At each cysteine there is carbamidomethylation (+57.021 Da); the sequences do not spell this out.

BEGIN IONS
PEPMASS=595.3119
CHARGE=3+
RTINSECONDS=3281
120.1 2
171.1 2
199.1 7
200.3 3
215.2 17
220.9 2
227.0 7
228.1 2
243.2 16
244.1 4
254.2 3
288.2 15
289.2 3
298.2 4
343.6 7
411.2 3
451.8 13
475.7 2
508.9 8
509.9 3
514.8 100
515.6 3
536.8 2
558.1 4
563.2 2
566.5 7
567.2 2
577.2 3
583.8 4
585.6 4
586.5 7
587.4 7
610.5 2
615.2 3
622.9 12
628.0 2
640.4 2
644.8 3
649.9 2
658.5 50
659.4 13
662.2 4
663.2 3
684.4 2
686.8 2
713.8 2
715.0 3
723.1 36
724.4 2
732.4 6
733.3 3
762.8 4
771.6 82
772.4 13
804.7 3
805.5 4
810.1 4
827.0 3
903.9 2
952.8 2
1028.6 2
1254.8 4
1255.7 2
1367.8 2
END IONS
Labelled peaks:
a2 215.2
b2 243.2
y2 288.2
y7^2 451.8
y13^3 514.8
y9^2 566.5
y10^2 622.9
y11^2 658.5
b12^2 684.4
y12^2 723.1
y13^2 771.6
b14^2 805.5
b11 1254.8
b11 isotope 1255.7
b12 1367.8
Peptide candidates: {"LEPEALNDTDRLELR": 0.99}
Modified residues: none
Chemical formula: C75H126N22O28
Monoisotopic mass: 1782.9112 Da
Bonds covered: 10 of 14
Protein: N-acetyl-gamma-glutamyl-phosphate reductase (argC, A0A1S1P5A1)
Position in protein: 262-276
Species: Methylorubrum extorquens
Neutral mass: 1782.914 Da

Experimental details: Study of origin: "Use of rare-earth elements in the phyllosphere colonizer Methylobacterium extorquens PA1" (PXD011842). The sample analysed here came from Methylorubrum extorquens PA1. The sample: strain: PA1; material: bacterial cells; setting: in planta (Arabidopsis thaliana phyllosphere). Peptides were produced with trypsin as the protease. Data were collected with HCD fragmentation on Orbitrap Fusion. The fragment scans are low resolution (about ±0.5 m/z).